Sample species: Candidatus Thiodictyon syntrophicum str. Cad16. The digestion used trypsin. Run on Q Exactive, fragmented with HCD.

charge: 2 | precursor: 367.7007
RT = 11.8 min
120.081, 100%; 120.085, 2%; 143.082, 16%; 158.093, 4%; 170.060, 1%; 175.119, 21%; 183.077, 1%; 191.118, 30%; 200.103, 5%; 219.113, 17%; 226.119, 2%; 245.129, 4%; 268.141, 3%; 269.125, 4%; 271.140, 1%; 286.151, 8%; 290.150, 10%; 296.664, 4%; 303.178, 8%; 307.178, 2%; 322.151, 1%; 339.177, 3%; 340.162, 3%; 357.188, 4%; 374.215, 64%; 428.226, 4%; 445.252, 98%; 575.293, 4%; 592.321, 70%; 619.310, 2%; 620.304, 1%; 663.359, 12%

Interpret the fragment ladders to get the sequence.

Precursor: m/z 367.7007; charge: 2+; neutral mass: 733.387 Da.

y ions read from the C-terminal end; the starting point is water plus a proton (19.018):
y1 175.119: +156.101 = R
y2 303.178: +128.059 = Q
y3 374.215: +71.037 = A
y4 445.252: +71.037 = A
y5 592.321: +147.069 = F
y6 663.359: +71.038 = A
Whole peptide (MH+) minus the last y ion: 71.04 = A

b-ion ladder, read starting at the N-terminus, from a single proton (1.007):
b2 143.082: +142.075 = possibly A + A
b3 290.150: +147.068 = F

Peptide matched to the spectrum: AAFAAQR, computed mass 733.387 Da.

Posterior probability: 99%
Ions assigned:
mz,ion
175.119,y1
303.178,y2
374.215,y3
445.252,y4
592.321,y5
296.664,y5^2+
663.359,y6
143.082,b2
290.150,b3
158.093,y1-17
286.151,y2-17
357.188,y3-17
428.226,y4-17
575.293,y5-17
191.118,int(AF-28)
200.103,int(AQ)
219.113,int(AF)
271.140,int(AAQ)
120.081,imm F